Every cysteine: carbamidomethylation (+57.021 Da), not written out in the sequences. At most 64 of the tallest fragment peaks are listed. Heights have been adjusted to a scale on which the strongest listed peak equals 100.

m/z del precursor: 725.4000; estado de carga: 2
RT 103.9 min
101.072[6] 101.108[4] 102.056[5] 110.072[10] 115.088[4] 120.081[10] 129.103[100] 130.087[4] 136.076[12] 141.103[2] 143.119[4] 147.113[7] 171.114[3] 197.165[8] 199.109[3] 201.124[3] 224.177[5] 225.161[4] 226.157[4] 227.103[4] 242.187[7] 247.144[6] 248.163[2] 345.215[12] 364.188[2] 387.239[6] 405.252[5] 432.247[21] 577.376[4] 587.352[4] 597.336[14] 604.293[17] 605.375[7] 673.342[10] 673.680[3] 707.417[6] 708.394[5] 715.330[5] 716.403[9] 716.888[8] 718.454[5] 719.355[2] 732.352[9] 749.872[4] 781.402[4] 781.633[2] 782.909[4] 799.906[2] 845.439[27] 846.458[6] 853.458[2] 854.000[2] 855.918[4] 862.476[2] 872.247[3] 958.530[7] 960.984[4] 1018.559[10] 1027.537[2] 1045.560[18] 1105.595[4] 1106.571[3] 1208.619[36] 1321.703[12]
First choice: KLYSILQGDSPTK
Match probability: 0.99
Formula: C65H108N16O21
Monoisotopic mass: 1448.7875 Da
Intensity explained: 74%
Protein match: U2 snRNP-associated SURP motif-containing protein (U2SURP, O15042)
Species: Homo sapiens
Neutral mass: 1448.785 Da
Stretches of unproven order: G8-D9
Marked peaks: 101.072 (imm(Q)), 101.108 (a1), 129.103 (y1-H2O), 130.087 (y1-NH3), 136.076 (imm(Y)), 147.113 (y1), 171.114 (internal PT-CO), 199.109 (internal PT), 201.124 (internal SI), 224.177 (b2-H2O), 225.161 (b2-NH3), 242.187 (b2), 248.163 (y2), 345.215 (y3), 364.188 (internal LYS), 387.239 (b3-H2O), 405.252 (b3), 432.247 (y4), 577.376 (a5), 587.352 (b5-H2O), 604.293 (y6), 605.375 (b5), 715.330 (y7-NH3), 716.403 (precursor-H2O++), 716.888 (precursor-NH3++), 718.454 (b6), 732.352 (y7), 845.439 (y8), 958.530 (y9), 1018.559 (b9), 1027.537 (y10-H2O), 1045.560 (y10), 1105.595 (b10), 1208.619 (y11), 1321.703 (y12)

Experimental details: This one is from Homo sapiens. Which fragmentation method? HCD.